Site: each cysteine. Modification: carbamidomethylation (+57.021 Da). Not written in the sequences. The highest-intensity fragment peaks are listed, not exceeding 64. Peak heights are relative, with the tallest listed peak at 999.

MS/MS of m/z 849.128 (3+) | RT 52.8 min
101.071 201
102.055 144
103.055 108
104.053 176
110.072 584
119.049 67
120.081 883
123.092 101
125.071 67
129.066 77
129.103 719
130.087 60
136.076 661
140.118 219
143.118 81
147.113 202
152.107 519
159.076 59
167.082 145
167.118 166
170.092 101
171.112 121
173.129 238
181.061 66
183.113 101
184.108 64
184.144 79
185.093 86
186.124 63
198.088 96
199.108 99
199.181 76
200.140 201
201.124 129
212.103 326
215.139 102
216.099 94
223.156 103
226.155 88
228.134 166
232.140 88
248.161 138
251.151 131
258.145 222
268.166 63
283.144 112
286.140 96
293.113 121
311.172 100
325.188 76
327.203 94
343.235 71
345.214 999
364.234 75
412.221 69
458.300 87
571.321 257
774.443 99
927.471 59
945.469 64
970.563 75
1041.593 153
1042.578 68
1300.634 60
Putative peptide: SLGIETMGGVMTTLIAK[Crotonyl]NTTIPTK (tentative)
Assigned peaks:
102.055	immonium E
104.053	immonium M
129.103	y1-H2O
130.087	y1-NH3
147.113	y1
173.129	a2
183.113	b2-H2O
201.124	b2
248.161	y2
258.145	b3
327.203	y3-H2O
345.214	y3
412.221	K[Crotonyl]NT internal
458.300	y4
774.443	y7
927.471	b10-H2O
945.469	b10
970.563	y8
1041.593	y9

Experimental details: The sample material stems from Escherichia coli. Sample details: material: whole-cell protein; genotype: wild type; extract: crotonyl-lysine peptide enrichment. The digest was prepared with trypsin. Peptides were fragmented with HCD and the spectra were recorded on Q Exactive.